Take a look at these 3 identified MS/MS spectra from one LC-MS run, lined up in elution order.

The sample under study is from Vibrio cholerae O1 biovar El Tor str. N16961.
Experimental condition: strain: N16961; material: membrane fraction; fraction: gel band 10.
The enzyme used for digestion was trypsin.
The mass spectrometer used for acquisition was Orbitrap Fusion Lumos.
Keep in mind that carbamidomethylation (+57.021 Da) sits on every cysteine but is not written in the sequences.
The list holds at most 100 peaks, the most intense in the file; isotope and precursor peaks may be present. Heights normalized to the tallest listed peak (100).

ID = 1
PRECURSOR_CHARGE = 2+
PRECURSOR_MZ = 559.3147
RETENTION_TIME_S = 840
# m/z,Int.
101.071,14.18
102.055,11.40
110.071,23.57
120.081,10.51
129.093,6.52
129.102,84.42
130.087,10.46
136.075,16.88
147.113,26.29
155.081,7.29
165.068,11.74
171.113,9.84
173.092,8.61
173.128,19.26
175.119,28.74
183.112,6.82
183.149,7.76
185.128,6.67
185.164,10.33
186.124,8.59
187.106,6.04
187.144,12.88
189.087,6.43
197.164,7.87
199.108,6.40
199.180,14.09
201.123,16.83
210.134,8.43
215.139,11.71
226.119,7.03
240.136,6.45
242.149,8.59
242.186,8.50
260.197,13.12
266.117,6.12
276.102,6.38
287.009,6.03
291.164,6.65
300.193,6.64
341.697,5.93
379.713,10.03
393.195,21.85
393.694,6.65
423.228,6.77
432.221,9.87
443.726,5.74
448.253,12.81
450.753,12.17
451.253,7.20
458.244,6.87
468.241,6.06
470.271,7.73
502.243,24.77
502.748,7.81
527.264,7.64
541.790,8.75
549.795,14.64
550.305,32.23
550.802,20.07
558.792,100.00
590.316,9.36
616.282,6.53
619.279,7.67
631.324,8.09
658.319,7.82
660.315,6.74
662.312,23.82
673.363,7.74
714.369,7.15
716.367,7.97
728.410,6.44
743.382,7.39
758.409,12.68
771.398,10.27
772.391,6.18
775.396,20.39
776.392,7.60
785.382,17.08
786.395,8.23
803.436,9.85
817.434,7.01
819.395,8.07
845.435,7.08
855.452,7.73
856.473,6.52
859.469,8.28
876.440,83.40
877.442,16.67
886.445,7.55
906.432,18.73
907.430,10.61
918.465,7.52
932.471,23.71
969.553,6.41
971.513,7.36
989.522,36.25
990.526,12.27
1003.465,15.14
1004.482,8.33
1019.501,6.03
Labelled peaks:
mz,ion
175.119,y1 +R
432.221,y4 +AGE
662.312,y6 +TE
775.396,y7 +L
876.440,y8 +T
989.522,y9 +L
242.186,b2 +KL
971.513,y9-H2O
550.305,parent-H2O++
102.055,imm(E)
550.802,parent-H2O++ M+1
776.392,y7 M+1
877.442,y8 M+1
990.526,y9 M+1
Likeliest peptide: KLTLTEAGER - 0.99

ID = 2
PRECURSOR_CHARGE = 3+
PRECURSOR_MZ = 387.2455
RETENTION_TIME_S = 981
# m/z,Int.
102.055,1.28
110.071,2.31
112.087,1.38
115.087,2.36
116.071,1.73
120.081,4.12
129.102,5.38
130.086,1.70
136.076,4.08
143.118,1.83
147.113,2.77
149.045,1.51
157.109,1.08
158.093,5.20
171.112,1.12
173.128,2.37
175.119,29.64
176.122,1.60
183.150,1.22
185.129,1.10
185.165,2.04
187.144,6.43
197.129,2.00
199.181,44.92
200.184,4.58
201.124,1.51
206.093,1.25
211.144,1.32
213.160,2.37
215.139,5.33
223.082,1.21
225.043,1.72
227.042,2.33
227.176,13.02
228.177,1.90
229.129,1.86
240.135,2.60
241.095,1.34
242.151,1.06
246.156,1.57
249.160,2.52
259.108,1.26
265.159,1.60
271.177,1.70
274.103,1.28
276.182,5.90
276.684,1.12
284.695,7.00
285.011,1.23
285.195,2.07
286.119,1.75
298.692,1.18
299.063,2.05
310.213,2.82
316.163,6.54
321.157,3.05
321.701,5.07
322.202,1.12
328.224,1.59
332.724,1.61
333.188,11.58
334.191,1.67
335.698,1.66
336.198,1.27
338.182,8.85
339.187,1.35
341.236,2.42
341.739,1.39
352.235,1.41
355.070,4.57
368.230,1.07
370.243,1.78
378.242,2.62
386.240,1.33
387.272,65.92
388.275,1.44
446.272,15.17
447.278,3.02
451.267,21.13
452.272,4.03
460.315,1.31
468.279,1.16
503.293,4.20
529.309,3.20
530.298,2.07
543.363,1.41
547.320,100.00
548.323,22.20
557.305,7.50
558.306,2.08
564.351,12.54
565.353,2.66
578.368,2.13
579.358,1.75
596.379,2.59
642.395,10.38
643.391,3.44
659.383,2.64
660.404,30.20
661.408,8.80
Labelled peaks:
mz,ion
175.119,y1 +R
338.182,y2 +Y
451.267,y3 +L
564.351,y4 +I
129.102,b2++ +KK
242.151,b4++ +EP
596.379,b5 +L
298.692,b5++
157.109,y1-H2O
158.093,y1-NH3
321.157,y2-NH3
547.320,y4-NH3
660.404,y5-NH3
368.230,b3-H2O
578.368,b5-H2O
183.150,int PL-CO
199.181,int LI-CO
211.144,int PL
227.176,int LI
468.279,int KEPL
102.055,imm(E)
112.087,imm(R-NH3)
136.076,imm(Y)
176.122,y1 M+1
200.184,int LI-CO M+1
228.177,int LI M+1
339.187,y2 M+1
452.272,y3 M+1
548.323,y4-NH3 M+1
565.353,y4 M+1
661.408,y5-NH3 M+1
Likeliest peptide: KKEPLILYR - 0.99

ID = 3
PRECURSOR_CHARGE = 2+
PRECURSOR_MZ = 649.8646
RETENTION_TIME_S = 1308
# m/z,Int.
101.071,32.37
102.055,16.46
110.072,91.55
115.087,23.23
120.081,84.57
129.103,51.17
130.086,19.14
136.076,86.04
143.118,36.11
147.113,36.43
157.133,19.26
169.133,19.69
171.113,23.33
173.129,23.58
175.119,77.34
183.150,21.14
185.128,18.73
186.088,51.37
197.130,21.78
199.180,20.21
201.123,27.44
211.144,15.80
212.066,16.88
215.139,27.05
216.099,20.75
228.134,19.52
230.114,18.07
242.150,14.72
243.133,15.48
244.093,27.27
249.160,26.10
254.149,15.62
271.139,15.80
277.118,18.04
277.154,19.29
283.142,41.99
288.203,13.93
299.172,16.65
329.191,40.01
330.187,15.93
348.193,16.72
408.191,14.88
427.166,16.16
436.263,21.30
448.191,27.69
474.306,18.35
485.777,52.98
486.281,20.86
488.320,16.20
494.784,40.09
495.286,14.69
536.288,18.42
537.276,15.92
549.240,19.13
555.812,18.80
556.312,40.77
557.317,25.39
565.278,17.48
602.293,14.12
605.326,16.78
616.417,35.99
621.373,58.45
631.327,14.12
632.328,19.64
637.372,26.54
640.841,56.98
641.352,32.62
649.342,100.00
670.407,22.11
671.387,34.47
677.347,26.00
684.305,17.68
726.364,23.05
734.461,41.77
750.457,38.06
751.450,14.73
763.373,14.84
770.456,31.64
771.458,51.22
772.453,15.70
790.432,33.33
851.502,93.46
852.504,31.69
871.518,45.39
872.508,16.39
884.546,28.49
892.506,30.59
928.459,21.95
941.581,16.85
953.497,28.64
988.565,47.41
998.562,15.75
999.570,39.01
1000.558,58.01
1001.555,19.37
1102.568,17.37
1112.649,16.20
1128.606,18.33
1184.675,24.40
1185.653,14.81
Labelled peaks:
mz,ion
175.119,y1 +R
288.203,y2 +L
474.306,y4 +SV
621.373,y5 +F
734.461,y6 +L
871.518,y7 +H
436.263,y7++
1000.558,y8 +E
1128.606,y9 +Q
171.113,b2 +GI
299.172,b3 +Q
565.278,b5 +EH
283.142,b5++
555.812,y9-H2O++
143.118,a2
537.276,a5
641.352,parent-NH3++
348.193,int LFS
101.071,imm(Q)
102.055,imm(E)
110.072,imm(H)
120.081,imm(F)
1001.555,y8 M+1
Likeliest peptide: GIQEHLFSVLR - 0.99